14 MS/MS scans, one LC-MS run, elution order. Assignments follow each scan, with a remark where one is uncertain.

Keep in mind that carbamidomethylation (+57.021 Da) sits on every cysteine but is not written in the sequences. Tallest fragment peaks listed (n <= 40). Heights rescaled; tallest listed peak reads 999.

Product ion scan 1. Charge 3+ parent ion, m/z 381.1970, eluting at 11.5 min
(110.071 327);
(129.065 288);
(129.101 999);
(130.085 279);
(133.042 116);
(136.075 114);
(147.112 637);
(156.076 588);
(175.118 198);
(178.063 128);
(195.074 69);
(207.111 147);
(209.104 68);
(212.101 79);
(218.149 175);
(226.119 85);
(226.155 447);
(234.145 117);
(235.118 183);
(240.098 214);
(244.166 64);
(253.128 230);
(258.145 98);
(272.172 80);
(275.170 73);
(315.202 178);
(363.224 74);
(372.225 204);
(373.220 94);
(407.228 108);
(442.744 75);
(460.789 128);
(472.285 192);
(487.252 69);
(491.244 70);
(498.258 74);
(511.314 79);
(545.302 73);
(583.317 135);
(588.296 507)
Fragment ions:
* 147.112 = y1
* 275.170 = y2
* 491.244 = y4
* 588.296 = y5
* 407.228 = y7++
* 442.744 = y8++
* 129.101 = y1-H2O
* 130.085 = y1-NH3
* 258.145 = y2-NH3
* 498.258 = y9-NH3++
* 240.098 = b2-H2O
Sequence: EQAPKPSEQK
Chance of being right: 99%
Other contenders: none in contention
Mods: none; From protein: Protein PRRC2B (PRRC2B, Q5JSZ5)

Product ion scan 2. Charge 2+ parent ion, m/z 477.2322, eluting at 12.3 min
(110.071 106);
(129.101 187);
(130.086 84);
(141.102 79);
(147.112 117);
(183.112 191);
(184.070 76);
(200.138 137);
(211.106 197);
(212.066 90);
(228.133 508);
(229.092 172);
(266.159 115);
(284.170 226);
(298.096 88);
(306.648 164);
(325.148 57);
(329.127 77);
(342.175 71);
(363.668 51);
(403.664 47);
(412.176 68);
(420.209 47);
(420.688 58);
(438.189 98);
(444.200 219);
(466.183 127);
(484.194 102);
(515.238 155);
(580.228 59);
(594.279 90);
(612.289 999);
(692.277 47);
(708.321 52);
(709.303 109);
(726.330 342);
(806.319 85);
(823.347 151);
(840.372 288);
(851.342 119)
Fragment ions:
* 147.112 = y1
* 284.170 = y2
* 444.200 = y3
* 515.238 = y4
* 612.289 = y5
* 306.648 = y5++
* 726.330 = y6
* 363.668 = y6++
* 840.372 = y7
* 420.688 = y7++
* 228.133 = b2
* 342.175 = b3
* 129.101 = y1-H2O
* 130.086 = y1-NH3
* 266.159 = y2-H2O
* 709.303 = y6-NH3
* 823.347 = y7-NH3
* 412.176 = y7-NH3++
* 211.106 = b2-NH3
* 325.148 = b3-NH3
* 200.138 = a2
* 229.092 = internal NN
* 298.096 = internal CH
* 329.127 = internal PAC
* 466.183 = internal PACH
* 110.071 = imm. H
Sequence: INNPACHK
Chance of being right: 99%
Other contenders: none in contention
Mods: only the fixed ones; From protein: Putative ATP-dependent RNA helicase DHX57 (DHX57, Q6P158)

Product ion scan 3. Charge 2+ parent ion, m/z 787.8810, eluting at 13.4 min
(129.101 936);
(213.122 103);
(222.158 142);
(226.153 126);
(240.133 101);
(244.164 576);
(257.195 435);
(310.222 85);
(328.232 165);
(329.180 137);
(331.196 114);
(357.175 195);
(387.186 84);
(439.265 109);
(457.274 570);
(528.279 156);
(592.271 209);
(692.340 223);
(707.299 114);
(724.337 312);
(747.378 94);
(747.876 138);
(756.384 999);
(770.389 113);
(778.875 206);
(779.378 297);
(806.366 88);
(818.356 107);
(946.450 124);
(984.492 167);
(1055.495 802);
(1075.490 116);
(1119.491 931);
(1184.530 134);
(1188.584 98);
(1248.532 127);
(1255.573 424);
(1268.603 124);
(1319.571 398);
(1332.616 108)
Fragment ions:
* 818.356 = y6
* 946.450 = y7
* 1075.490 = y8
* 1188.584 = y9
* 387.186 = b3
* 240.133 = b2-H2O
* 778.875 = p-H2O++
* 779.378 = p-H2O++ 13C
Sequence: EKELEKEQEQER
Chance of being right: 50%
Other contenders: KEELEKEQEQER (confidence 35%)

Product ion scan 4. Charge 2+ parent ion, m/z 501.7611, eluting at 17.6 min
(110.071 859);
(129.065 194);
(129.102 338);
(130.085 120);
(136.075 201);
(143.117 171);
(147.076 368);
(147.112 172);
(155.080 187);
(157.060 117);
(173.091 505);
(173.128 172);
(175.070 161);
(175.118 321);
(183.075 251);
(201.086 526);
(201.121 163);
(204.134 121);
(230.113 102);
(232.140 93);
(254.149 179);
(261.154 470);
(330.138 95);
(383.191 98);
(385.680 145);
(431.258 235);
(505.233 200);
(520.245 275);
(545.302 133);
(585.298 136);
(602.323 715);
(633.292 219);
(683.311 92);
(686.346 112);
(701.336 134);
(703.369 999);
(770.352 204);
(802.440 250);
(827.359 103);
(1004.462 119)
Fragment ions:
* 147.112 = y1
* 204.134 = y2
* 261.154 = y3
* 431.258 = y5
* 545.302 = y6
* 602.323 = y7
* 703.369 = y8
* 802.440 = y9
* 201.086 = b2
* 129.102 = y1-H2O
* 130.085 = y1-NH3
* 585.298 = y7-NH3
* 686.346 = y8-NH3
* 183.075 = b2-H2O
* 383.191 = b4-H2O
* 173.091 = a2
* 173.128 = internal VT-CO
* 201.121 = internal VT
* 330.138 = internal TGNG
Sequence: EAVTGNGIGGK
Chance of being right: 99%
Other contenders: none in contention
Mods: none; From protein: E3 SUMO-protein ligase CBX4 (CBX4, O00257)

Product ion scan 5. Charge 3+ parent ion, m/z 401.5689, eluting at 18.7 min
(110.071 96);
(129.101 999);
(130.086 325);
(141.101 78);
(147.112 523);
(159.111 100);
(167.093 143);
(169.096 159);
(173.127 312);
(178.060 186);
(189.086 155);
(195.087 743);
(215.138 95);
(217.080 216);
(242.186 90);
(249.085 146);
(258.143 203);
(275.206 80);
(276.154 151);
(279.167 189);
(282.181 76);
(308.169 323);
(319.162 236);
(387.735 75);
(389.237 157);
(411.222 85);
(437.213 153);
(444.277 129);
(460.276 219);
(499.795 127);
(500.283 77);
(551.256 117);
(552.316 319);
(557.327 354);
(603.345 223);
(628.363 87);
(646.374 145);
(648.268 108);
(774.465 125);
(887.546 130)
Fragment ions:
* 147.112 = y1
* 275.206 = y2
* 646.374 = y5
* 774.465 = y6
* 387.735 = y6++
* 887.546 = y7
* 444.277 = y7++
* 552.316 = y9++
* 557.327 = b5
* 279.167 = b5++
* 129.101 = y1-H2O
* 130.086 = y1-NH3
* 628.363 = y5-H2O
* 499.795 = y8-H2O++
* 500.283 = y8-NH3++
* 169.096 = b2-H2O
* 411.222 = b4-H2O
* 159.111 = a2
Sequence: VSELKEELKK
Chance of being right: 99%
Other contenders: none in contention
Mods: none; From protein: Heterogeneous nuclear ribonucleoprotein U (HNRNPU, Q00839)

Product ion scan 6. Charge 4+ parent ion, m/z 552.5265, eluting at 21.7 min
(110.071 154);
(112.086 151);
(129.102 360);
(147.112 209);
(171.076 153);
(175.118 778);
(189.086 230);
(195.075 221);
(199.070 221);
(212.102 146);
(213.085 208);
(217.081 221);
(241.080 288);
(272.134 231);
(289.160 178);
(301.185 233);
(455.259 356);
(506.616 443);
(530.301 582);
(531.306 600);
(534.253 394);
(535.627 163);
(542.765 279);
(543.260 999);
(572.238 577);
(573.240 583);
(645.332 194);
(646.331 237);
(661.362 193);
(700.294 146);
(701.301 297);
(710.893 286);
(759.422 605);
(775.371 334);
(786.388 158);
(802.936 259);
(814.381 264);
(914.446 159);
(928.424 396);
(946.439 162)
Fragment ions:
* 147.112 = y1
* 455.259 = y4
* 661.362 = y11++
* 710.893 = y12++
* 759.422 = y13++
* 506.616 = y13+++
* 802.936 = y14++
* 535.627 = y14+++
* 129.102 = y1-H2O
* 241.080 = b2-NH3
* 112.086 = imm. R-NH3
Sequence: QEESESPVERPLKENPPNK
Chance of being right: 90%
Other contenders: none in contention
Mods: none; From protein: SRSF protein kinase 1 (SRPK1, Q96SB4)

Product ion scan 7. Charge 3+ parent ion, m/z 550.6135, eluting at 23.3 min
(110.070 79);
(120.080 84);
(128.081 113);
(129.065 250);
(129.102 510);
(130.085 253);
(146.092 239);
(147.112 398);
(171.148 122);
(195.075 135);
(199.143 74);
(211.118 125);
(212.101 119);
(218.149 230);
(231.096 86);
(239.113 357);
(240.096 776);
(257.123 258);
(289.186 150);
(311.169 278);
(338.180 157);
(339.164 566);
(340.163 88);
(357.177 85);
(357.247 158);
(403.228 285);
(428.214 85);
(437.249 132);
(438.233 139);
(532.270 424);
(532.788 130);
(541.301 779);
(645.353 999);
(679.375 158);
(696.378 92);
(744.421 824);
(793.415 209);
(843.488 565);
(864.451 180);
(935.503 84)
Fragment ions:
* 147.112 = y1
* 357.247 = y3
* 696.378 = y12++
* 129.102 = y1-H2O
* 130.085 = y1-NH3
* 231.096 = a2
* 120.080 = imm. F
Sequence: EESDSFKENVKPIK
Chance of being right: 60%
Other contenders: none in contention
Probable second peptide in the scan: QQVVLENAAK (2+, m/z 550.31): y2 218.149, b2 257.123, y3 289.186, y4 403.228, y5 532.270, y6 645.353, y7 744.421, y8 843.488

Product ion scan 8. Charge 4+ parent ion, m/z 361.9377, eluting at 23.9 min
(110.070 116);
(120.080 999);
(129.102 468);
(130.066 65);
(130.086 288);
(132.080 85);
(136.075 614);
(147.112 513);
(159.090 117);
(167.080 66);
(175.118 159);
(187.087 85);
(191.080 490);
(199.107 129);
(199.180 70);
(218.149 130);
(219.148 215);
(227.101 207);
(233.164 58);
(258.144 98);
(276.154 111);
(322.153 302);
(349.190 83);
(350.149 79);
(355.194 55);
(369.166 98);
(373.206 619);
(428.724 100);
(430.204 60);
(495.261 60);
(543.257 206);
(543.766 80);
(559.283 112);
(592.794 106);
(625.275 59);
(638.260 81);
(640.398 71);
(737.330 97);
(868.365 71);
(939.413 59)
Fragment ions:
* 147.112 = y1
* 218.149 = y2
* 349.190 = y3
* 428.724 = y7++
* 543.257 = y9++
* 592.794 = y10++
* 129.102 = y1-H2O
* 130.086 = y1-NH3
* 233.164 = a2
* 110.070 = imm. H
* 120.080 = imm. F
Sequence: IFVNDDRHVMAK
Chance of being right: 99%
Other contenders: none in contention
Mods: none; From protein: Interleukin enhancer-binding factor 3 (ILF3, Q12906)

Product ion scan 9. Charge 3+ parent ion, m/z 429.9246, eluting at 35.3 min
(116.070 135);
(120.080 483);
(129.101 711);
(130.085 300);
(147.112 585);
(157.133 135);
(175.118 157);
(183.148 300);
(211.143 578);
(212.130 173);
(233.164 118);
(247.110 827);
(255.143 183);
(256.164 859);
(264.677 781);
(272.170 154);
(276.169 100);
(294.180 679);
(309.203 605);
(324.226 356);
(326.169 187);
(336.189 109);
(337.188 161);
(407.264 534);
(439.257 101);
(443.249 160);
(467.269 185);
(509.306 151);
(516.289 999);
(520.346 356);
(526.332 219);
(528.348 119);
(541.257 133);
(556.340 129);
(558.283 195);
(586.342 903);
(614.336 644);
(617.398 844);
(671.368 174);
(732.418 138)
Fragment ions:
* 147.112 = y1
* 294.180 = y2
* 407.264 = y3
* 520.346 = y4
* 617.398 = y5
* 309.203 = y5++
* 732.418 = y6
* 516.289 = y9++
* 129.101 = b2++
* 556.340 = b5
* 671.368 = b6
* 336.189 = b6++
* 130.085 = y1-NH3
* 276.169 = y2-H2O
* 528.348 = a5
* 183.148 = internal PL-CO
* 211.143 = internal PL
* 324.226 = internal PLL
* 326.169 = internal IDP
* 120.080 = imm. F
Sequence: KKDAIDPLLFK
Chance of being right: 99%
Other contenders: none in contention
Mods: none; From protein: Bromodomain adjacent to zinc finger domain protein 1A (BAZ1A, Q9NRL2)

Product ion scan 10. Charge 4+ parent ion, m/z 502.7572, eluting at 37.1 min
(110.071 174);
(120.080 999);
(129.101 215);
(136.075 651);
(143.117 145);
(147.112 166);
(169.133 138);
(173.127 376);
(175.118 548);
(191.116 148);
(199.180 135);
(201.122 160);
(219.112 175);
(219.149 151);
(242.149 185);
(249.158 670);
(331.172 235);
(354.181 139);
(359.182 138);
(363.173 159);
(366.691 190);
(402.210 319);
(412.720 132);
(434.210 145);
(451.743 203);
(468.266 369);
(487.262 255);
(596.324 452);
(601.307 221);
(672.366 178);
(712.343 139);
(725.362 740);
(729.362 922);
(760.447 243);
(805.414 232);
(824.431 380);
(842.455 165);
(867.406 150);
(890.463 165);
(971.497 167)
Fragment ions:
* 175.118 = y1
* 468.266 = y4
* 596.324 = y5
* 725.362 = y6
* 824.431 = y7
* 412.720 = y7++
* 971.497 = y8
* 363.173 = b6++
* 867.406 = b8
* 434.210 = b8++
* 354.181 = y6-H2O++
* 242.149 = internal AAV
* 110.071 = imm. H
* 120.080 = imm. F
Sequence: M(ox)AQHLQAAVAFVEQGHVR
Chance of being right: 90%
Other contenders: none in contention
Mods: oxidation on M1; From protein: U3 small nucleolar ribonucleoprotein protein IMP3 (IMP3, Q9NV31)

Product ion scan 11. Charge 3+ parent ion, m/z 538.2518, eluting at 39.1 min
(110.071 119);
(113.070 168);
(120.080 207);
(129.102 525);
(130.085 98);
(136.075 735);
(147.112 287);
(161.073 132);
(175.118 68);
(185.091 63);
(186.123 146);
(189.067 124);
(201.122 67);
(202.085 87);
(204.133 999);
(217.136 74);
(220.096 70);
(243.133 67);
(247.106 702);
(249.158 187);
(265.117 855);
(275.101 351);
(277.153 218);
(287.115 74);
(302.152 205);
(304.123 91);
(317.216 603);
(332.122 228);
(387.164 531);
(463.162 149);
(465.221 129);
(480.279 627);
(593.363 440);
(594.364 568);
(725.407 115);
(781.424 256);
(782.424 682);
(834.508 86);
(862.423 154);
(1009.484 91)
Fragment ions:
* 175.118 = y1
* 862.423 = y7
* 1009.484 = y8
* 120.080 = imm. F
Sequence: ETLEMFSDDIEKR
Chance of being right: 70%
Other contenders: YGERRQTESDWGK picked at isotope +1 (confidence 10%)

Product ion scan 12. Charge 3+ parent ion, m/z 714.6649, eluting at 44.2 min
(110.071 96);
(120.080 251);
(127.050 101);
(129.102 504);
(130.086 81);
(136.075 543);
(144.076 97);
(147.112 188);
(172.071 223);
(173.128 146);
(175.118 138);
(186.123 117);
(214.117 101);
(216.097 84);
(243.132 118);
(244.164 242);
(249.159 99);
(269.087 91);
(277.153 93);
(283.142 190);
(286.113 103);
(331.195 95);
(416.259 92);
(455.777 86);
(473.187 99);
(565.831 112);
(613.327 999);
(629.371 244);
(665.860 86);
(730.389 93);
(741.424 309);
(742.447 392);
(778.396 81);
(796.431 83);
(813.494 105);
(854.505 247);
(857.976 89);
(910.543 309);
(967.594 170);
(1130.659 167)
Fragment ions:
* 175.118 = y1
* 416.259 = y3
* 629.371 = y5
* 742.447 = y6
* 813.494 = y7
* 910.543 = y8
* 455.777 = y8++
* 283.142 = a2
* 120.080 = imm. F
* 136.075 = imm. Y
Sequence: YFSSENMDGSNPALNVLQR
Chance of being right: 90%
Other contenders: none in contention
Mods: none; From protein: E3 ubiquitin-protein ligase TRIP12 (TRIP12, Q14669)

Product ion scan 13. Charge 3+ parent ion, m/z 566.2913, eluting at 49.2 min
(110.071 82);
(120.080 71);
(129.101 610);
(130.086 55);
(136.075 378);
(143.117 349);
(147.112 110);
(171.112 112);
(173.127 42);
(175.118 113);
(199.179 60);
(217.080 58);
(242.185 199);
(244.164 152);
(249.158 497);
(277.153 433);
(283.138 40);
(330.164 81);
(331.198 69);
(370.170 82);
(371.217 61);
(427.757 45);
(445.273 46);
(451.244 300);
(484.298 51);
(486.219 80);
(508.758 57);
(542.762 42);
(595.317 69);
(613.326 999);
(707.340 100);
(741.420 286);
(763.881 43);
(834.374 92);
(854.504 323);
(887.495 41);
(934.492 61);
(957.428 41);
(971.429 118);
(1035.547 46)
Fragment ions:
* 147.112 = y1
* 445.273 = y4
* 834.374 = y7
* 971.429 = y8
* 486.219 = y8++
* 542.762 = y9++
* 707.340 = y12++
* 763.881 = y13++
* 171.112 = b2
* 129.101 = y1-H2O
* 130.086 = y1-NH3
* 242.185 = y2-H2O
* 143.117 = a2
* 110.071 = imm. H
Sequence: GLLSELLHNCDGQLK
Chance of being right: 99%
Other contenders: none in contention
Mods: only the fixed ones; From protein: Replication factor C subunit 3 (RFC3, P40938)

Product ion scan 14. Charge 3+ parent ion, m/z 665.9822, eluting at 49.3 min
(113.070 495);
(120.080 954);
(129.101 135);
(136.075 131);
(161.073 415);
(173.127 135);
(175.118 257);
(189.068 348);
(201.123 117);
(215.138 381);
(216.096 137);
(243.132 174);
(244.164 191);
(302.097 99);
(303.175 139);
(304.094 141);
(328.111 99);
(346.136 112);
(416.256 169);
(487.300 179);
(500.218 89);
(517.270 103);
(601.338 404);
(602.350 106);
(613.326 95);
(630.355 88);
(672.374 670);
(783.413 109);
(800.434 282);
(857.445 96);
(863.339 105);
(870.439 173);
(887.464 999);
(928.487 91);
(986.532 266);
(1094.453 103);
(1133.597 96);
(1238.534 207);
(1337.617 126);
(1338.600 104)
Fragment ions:
* 175.118 = y1
* 303.175 = y2
* 416.256 = y3
* 487.300 = y4
* 601.338 = y5
* 672.374 = y6
* 800.434 = y7
* 887.464 = y8
* 986.532 = y9
* 1133.597 = y10
* 189.068 = b2
* 863.339 = b8
* 783.413 = y7-NH3
* 870.439 = y8-NH3
* 500.218 = b5-H2O
* 161.073 = a2
* 173.127 = internal SL-CO
* 201.123 = internal SL
* 215.138 = internal LE-CO
* 216.096 = internal SQ
* 243.132 = internal LE
* 120.080 = imm. F
Sequence: GMESLEDTFVSQANALQR
Chance of being right: 99%
Other contenders: none in contention
Mods: none; From protein: Putative ATP-dependent RNA helicase DHX57 (DHX57, Q6P158)

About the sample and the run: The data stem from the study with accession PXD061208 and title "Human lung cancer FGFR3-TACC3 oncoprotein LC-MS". Species of origin: Homo sapiens. Proteins were digested with trypsin. Acquired on Orbitrap Exploris 480 with HCD.